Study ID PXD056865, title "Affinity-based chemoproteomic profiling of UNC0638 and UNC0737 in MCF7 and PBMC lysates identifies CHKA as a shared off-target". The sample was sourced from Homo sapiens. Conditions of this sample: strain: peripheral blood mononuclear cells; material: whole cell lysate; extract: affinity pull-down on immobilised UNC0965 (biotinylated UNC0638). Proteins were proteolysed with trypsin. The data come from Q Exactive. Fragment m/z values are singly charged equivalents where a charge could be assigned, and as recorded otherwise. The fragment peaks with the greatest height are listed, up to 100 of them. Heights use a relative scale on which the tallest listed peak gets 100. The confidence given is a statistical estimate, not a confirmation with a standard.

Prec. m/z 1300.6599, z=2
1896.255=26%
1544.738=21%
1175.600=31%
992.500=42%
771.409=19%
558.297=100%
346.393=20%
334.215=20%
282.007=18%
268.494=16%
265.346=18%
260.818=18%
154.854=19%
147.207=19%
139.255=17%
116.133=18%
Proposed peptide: AEAWEGAAVAQDLLALGYGGVPGAASR [60%]
Measured neutral mass: 2599.305 Da
Assigned peaks:
558.297,y6
1175.600,y13
771.409,y9